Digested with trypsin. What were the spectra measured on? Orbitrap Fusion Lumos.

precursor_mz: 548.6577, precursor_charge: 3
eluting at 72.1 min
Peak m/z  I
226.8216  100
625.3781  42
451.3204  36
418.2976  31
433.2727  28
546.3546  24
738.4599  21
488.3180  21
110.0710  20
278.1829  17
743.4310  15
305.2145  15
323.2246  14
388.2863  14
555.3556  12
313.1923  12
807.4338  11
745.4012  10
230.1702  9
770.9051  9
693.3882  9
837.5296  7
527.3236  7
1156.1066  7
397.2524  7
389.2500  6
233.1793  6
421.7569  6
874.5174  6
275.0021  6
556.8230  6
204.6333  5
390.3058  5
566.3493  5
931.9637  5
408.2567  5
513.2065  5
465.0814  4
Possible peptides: {"(tmtpro)-QLM(ox)NVLHVITR": "confident"}
Modifications: a TMTpro tag on the N-terminus and oxidation on M3
Monoisotopic mass: 1642.9513 Da
Neutral mass: 1642.951 Da
Peak labels: {"110.07": "imm H", "305.21": "intact tag", "313.19": "y5++", "389.25": "y3+", "433.27": "b1+", "488.32": "y4+", "527.32": "p-CH4SO+++", "546.35": "b2+", "625.38": "y5+", "693.39": "b3+", "738.46": "y6+", "743.43": "b4-CH4SO+", "807.43": "b4+", "837.53": "y7+"}